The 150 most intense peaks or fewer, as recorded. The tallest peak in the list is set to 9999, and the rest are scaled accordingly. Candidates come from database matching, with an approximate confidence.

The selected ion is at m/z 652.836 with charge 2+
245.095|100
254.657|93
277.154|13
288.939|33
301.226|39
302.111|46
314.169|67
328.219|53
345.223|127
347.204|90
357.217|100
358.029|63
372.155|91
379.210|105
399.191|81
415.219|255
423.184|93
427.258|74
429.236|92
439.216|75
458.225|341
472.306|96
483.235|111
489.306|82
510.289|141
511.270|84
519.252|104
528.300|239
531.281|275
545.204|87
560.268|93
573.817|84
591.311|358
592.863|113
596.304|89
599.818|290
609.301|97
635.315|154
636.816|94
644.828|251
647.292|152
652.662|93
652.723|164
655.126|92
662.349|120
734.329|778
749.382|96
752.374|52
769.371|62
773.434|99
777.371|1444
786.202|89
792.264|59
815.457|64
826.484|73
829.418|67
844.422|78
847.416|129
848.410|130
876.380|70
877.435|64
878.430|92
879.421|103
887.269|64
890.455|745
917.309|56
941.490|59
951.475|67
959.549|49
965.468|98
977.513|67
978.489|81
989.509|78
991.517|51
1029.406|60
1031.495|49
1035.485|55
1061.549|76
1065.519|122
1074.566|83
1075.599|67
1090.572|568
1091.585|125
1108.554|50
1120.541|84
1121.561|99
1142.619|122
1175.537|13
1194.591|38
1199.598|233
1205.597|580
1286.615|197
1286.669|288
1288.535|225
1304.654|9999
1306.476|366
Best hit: VDK(lac)LDASESLR (leaning)
Measured neutral mass: 1303.657 Da
Peak assignments: y3-H2O 357.22, b3 415.22, internal DK(lac)L 429.24, b4-H2O 510.29, b4-NH3 511.27, b4 528.30, y5 591.31, y6 662.35, y7 777.37, y8 890.46, y9 1090.57, y9+i 1091.59, y10 1205.60

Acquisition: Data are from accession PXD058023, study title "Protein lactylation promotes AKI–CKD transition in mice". The origin of the sample is Mus musculus. Enzyme used for proteolysis: trypsin. Spectra were acquired on timsTOF Pro. Peaks come from MaxQuant's processed lists, in which most multiply charged fragments are given as 1+.